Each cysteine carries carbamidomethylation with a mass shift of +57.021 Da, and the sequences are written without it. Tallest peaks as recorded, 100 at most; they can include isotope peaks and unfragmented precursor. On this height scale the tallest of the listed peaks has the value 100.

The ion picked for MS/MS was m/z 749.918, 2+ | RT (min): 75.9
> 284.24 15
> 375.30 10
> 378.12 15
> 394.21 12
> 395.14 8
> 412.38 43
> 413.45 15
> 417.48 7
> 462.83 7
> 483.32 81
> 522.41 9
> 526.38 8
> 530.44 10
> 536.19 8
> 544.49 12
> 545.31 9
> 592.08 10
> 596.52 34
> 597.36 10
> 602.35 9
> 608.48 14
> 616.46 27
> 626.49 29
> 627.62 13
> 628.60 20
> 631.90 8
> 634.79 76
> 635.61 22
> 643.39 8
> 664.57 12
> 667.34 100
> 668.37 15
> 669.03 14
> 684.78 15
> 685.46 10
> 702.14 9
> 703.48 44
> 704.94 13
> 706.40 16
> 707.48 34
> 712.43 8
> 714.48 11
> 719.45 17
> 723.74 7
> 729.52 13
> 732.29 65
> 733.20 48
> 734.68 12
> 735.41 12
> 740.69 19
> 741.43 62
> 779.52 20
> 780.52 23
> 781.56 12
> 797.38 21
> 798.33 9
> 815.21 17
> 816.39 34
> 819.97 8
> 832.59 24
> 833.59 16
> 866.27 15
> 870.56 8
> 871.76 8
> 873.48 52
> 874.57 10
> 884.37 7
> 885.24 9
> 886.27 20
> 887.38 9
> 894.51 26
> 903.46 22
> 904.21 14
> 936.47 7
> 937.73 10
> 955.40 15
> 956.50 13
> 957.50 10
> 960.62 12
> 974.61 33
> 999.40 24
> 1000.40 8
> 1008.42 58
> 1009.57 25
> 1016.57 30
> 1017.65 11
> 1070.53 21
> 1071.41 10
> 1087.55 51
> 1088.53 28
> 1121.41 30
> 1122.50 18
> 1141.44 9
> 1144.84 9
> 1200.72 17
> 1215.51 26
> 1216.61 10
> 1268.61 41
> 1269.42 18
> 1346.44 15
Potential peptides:
  MVFINNIALAQMK[Label:13C(6)] - near certain
Modified residues: a heavy SILAC label on K13 | Formula: C61[13C]6H113N17O17S2 | Calculated mass: 1497.8143 Da | Intensity explained: 43% | Bond coverage: 10 of 12 | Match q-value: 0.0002 | Source protein: Leucine-rich PPR motif-containing protein, mitochondrial (Lrpprc, Q6PB66) | Protein positions: 1175-1187 | Measured neutral mass: 1497.821 Da | Residues the ladder does not order: M1-V2, M12-K13
What each peak is:
* 284.24 = y2
* 412.38 = y3
* 483.32 = y4
* 596.52 = y5
* 667.34 = y6
* 780.52 = y7
* 894.51 = y8
* 1008.42 = y9
* 1268.61 = y11
* 634.79 = y11^2
* 378.12 = b3
* 719.45 = b6
* 832.59 = b7
* 903.46 = b8
* 1016.57 = b9
* 1087.55 = b10
* 1215.51 = b11
* 394.21 = y3-H2O
* 1070.53 = b10-NH3
* 413.45 = y3 13C
* 597.36 = y5 13C
* 668.37 = y6 13C
* 781.56 = y7 13C
* 833.59 = b7 13C
* 1009.57 = y9 13C
* 1017.65 = b9 13C
* 1071.41 = b10-NH3 13C
* 1088.53 = b10 13C
* 1216.61 = b11 13C
* 1269.42 = y11 13C

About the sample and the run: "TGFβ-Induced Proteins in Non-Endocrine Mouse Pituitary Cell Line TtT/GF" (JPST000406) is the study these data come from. Taxonomy: Mus musculus. The sample: strain: TtT/GF; material: cultured cells; silac mix: vehicle (light) and TGFβ (heavy); fraction: fraction 23. Proteins were subjected to digestion with trypsin. Data were collected on LTQ Orbitrap. Fragment m/z values are accurate only to about 0.5.